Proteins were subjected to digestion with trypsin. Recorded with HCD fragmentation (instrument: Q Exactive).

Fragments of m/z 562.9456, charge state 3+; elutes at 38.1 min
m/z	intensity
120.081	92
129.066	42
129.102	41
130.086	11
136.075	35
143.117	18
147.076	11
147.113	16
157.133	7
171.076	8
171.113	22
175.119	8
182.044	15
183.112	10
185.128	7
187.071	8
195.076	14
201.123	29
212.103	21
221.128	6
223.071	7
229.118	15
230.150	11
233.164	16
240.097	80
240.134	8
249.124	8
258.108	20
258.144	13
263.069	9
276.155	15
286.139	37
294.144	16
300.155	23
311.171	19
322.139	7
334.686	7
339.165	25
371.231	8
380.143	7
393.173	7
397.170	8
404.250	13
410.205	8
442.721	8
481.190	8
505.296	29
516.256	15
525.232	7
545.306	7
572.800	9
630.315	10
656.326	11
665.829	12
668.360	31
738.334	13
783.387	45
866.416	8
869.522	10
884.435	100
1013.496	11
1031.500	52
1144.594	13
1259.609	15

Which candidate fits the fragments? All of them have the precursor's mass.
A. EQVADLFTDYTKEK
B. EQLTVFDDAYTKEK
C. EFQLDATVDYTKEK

The answer is A, EQVADLFTDYTKEK.

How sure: confident
Peak identities: 120.081: F immonium | 129.102: y1-18 | 130.086: y1-17 | 136.075: Y immonium | 143.117: internal VA-28 | 147.113: y1 | 171.113: internal VA | 187.071: internal AD | 201.123: internal DL-28 | 221.128: internal FT-28 | 229.118: internal DL | 230.150: internal TK | 240.097: b2-18 | 249.124: internal FT | 258.108: b2 | 258.144: y2-18 | 276.155: y2 | 286.139: internal VAD | 300.155: internal ADL | 334.686: y5^2 | 339.165: b3-18 | 380.143: internal TDY | 404.250: y3 | 410.205: b4-18 | 442.721: y7^2 | 481.190: internal TDYT | 505.296: y4 | 516.256: y8^2 | 525.232: b5-18 | 572.800: y9^2 | 630.315: y10^2 | 656.326: b6 | 665.829: y11^2 | 668.360: y5 | 783.387: y6 | 866.416: y7-18 | 884.435: y7 | 1013.496: y8-18 | 1031.500: y8 | 1144.594: y9 | 1259.609: y10